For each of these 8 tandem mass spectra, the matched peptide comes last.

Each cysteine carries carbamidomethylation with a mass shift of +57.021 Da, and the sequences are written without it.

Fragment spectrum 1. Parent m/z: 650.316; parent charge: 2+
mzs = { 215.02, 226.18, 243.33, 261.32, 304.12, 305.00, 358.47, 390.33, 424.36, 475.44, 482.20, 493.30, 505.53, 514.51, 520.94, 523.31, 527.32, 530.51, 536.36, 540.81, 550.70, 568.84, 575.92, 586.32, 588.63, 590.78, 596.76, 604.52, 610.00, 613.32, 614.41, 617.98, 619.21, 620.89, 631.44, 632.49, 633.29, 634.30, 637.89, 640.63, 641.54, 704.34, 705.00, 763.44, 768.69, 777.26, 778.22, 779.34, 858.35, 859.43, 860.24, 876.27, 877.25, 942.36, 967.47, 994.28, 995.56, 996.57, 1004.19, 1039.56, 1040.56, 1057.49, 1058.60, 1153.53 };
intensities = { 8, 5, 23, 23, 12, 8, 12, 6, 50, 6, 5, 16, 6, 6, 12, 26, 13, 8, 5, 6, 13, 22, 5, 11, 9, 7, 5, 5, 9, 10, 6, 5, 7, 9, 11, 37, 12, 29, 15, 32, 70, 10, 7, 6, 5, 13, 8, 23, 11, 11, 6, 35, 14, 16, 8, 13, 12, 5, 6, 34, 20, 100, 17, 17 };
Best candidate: LEDYQQVYNK (99%)
Calculated mass: 1298.6143 Da | Explained intensity: 57%
Fragment annotation:
- y2, 261.32
- y3, 424.36
- y4, 523.31
- y6, 779.34
- y6++, 390.33
- y7, 942.36
- y8, 1057.49
- b2, 243.33
- b6, 777.26
- b7, 876.27
- b8, 1039.56
- b9, 1153.53
- y5-NH3, 634.30
- b7-H2O, 858.35
- a2, 215.02
- a4, 493.30
- precursor-H2O++, 641.54
- b6 isotope, 778.22
- b7 isotope, 877.25
- b8 isotope, 1040.56
- y8 isotope, 1058.60

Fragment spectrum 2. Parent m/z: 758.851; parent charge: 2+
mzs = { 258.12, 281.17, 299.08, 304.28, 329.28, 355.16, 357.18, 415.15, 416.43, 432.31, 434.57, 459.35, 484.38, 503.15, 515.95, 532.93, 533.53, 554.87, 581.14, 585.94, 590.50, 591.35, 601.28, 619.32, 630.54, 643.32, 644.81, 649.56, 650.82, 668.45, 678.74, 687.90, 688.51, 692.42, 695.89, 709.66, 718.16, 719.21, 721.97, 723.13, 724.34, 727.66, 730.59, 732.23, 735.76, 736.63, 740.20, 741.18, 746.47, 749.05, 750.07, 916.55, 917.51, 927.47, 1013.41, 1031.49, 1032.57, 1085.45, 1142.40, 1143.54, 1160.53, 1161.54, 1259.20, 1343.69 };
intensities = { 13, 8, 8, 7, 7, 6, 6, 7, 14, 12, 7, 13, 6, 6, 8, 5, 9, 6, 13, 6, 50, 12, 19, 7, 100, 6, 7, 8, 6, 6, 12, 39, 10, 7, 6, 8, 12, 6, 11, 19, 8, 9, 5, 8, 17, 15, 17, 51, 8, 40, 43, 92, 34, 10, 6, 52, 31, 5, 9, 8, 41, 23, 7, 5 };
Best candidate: AADVEDYYGTKER (99%)
Calculated mass: 1515.6842 Da | Explained intensity: 59%
Fragment annotation:
- y2, 304.28
- y3, 432.31
- y5, 590.50
- y7, 916.55
- y8, 1031.49
- y9, 1160.53
- y9++, 581.14
- y10++, 630.54
- y11++, 687.90
- b3, 258.12
- b4, 357.18
- b6, 601.28
- b8, 927.47
- b10, 1085.45
- y8-H2O, 1013.41
- b7-H2O, 746.47
- a4, 329.28
- precursor-H2O++, 750.07
- y5 isotope, 591.35
- y7 isotope, 917.51
- y8 isotope, 1032.57
- y9 isotope, 1161.54

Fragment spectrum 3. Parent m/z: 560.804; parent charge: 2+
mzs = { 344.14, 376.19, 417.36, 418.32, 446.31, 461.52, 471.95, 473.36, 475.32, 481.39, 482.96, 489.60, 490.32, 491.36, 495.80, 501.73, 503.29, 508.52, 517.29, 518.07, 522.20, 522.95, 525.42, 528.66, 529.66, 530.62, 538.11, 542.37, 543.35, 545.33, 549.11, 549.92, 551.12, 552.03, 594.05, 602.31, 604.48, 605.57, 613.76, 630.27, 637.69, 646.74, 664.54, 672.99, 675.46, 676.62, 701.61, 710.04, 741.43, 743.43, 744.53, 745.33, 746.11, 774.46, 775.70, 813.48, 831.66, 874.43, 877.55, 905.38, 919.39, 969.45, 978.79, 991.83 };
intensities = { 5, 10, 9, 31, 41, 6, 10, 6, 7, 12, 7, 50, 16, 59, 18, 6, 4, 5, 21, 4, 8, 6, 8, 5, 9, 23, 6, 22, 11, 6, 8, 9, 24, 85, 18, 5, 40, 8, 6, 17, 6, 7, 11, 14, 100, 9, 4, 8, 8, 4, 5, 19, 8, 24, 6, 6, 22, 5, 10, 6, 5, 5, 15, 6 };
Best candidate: AAFGVAIDTQK (99%)
Calculated mass: 1119.5924 Da | Explained intensity: 56%
Fragment annotation:
- y3, 376.19
- y4, 491.36
- y5, 604.48
- y6, 675.46
- y7, 774.46
- y8, 831.66
- y9, 978.79
- y9++, 489.60
- y10++, 525.42
- b5, 446.31
- b6, 517.29
- b7, 630.27
- b8, 745.33
- y4-H2O, 473.36
- y8-H2O, 813.48
- precursor-H2O++, 552.03
- y5 isotope, 605.57
- y6 isotope, 676.62

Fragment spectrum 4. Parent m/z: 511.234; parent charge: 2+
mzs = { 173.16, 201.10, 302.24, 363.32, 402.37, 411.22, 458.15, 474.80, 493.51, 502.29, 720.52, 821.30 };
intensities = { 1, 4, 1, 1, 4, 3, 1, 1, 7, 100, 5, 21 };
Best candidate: AETGNWSEK (90%)
Calculated mass: 1020.4512 Da | Explained intensity: 93%
Fragment annotation:
- y3, 363.32
- y6, 720.52
- y7, 821.30
- y7++, 411.22
- b2, 201.10
- b3, 302.24
- y7-H2O++, 402.37
- a2, 173.16
- precursor-H2O++, 502.29

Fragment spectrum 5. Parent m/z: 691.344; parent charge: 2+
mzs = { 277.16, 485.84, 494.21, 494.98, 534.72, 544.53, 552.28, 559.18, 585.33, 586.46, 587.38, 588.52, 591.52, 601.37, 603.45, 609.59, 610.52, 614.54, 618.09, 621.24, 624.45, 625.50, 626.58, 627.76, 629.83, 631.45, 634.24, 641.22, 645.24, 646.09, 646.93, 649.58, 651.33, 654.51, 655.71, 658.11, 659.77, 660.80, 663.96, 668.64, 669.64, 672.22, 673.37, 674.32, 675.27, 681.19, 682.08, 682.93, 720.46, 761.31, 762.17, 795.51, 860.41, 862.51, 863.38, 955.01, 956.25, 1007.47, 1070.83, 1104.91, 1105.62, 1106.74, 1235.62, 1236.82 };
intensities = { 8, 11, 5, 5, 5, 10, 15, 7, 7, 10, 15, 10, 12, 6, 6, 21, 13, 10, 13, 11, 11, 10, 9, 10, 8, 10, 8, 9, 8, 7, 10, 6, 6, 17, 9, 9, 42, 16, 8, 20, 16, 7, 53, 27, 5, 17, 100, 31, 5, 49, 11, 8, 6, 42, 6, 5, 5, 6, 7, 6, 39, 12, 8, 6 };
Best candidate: IYDQTSSPTLEK (99%)
Calculated mass: 1380.6773 Da | Explained intensity: 36%
Fragment annotation:
- y5, 587.38
- y7, 761.31
- y8, 862.51
- y10, 1105.62
- b2, 277.16
- b5, 621.24
- b7, 795.51
- b11, 1235.62
- y10-H2O++, 544.53
- b5-H2O, 603.45
- precursor-H2O++, 682.08
- y7 isotope, 762.17
- y8 isotope, 863.38
- y10 isotope, 1106.74
- b11 isotope, 1236.82

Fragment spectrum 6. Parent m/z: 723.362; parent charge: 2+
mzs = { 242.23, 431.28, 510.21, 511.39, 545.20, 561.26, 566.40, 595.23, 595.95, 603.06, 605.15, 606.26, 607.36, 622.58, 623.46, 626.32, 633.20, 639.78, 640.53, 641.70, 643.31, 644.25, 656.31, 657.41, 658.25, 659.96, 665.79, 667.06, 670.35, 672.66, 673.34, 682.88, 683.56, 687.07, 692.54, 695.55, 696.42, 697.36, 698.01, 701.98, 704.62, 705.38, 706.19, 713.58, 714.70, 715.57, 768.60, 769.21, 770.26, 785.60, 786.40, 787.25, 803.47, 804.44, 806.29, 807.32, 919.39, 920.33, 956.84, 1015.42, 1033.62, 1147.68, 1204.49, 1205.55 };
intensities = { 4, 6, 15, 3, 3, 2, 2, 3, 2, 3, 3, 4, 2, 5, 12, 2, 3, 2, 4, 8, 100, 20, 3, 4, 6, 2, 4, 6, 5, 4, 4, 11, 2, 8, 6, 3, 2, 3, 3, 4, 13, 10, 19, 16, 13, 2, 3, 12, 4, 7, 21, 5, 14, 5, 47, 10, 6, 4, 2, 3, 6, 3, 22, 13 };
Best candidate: IQGNNLYPDNAAR (99%)
Calculated mass: 1444.7059 Da | Explained intensity: 59%
Fragment annotation:
- y4, 431.28
- y6, 643.31
- y7, 806.29
- y8, 919.39
- y9, 1033.62
- y10, 1147.68
- y11, 1204.49
- b2, 242.23
- b6, 640.53
- b7, 803.47
- y6-NH3, 626.32
- b5-NH3, 510.21
- b6-NH3, 623.46
- b7-NH3, 786.40
- b5-NH3 isotope, 511.39
- y6 isotope, 644.25
- b7-NH3 isotope, 787.25
- b7 isotope, 804.44
- y7 isotope, 807.32
- y8 isotope, 920.33
- y11 isotope, 1205.55

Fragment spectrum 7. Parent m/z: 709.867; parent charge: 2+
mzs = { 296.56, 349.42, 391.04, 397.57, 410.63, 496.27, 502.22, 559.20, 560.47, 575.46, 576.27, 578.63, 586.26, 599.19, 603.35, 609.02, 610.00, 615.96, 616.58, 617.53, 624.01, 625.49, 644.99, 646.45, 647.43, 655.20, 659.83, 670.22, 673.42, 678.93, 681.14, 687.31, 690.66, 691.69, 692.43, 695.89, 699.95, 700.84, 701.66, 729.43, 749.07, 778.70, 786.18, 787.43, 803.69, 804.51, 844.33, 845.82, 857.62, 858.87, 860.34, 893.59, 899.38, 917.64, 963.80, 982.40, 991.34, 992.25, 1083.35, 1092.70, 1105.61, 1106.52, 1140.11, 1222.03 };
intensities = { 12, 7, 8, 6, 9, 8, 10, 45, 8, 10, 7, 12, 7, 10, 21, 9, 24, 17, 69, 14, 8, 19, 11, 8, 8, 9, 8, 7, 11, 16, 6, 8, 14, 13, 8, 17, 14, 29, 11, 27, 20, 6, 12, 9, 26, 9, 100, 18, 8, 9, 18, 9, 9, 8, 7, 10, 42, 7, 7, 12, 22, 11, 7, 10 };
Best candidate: SLLNFDIGGPTER (99%)
Calculated mass: 1417.7201 Da | Explained intensity: 48%
Fragment annotation:
- y4, 502.22
- y5, 559.20
- y6, 616.58
- y7, 729.43
- y8, 844.33
- y9, 991.34
- y9++, 496.27
- y10, 1105.61
- y11++, 610.00
- b5, 575.46
- b8, 860.34
- b9, 917.64
- y6-NH3, 599.19
- b9-H2O, 899.38
- precursor-H2O++, 700.84
- y6 isotope, 617.53
- y9 isotope, 992.25
- y10 isotope, 1106.52

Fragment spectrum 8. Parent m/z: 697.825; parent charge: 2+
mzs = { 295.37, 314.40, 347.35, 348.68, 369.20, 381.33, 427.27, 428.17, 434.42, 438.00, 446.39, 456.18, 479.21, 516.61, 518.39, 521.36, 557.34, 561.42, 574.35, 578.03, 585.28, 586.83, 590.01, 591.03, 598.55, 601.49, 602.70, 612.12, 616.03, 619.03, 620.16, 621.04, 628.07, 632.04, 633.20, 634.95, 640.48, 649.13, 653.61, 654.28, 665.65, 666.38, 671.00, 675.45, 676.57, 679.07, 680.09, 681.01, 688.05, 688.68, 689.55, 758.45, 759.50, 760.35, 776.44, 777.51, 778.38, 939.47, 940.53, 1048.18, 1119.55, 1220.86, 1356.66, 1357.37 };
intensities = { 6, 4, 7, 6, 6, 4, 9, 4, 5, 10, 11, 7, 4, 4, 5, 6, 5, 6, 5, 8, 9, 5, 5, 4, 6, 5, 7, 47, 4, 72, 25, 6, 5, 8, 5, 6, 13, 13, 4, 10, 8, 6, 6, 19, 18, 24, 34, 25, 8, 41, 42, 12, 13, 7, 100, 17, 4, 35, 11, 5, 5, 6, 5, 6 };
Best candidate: DGPWYGTGDVATR (99%)
Calculated mass: 1393.6262 Da | Explained intensity: 49%
Fragment annotation:
- y3, 347.35
- y4, 446.39
- y5, 561.42
- y8, 776.44
- y9, 939.47
- y11++, 612.12
- y12++, 640.48
- b4, 456.18
- b5, 619.03
- b11, 1119.55
- y8-H2O, 758.45
- b4-H2O, 438.00
- b7-H2O or y8-NH3, 759.50
- precursor-H2O++, 688.68
- b5 isotope, 620.16
- y9 isotope, 940.53

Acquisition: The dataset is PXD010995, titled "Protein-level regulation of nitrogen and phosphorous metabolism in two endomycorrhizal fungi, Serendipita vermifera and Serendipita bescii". The biological material was derived from Serendipita vermifera MAFF 305830. The proteins were cleaved with trypsin. Low-resolution MS/MS; allow 0.5 m/z on fragment masses.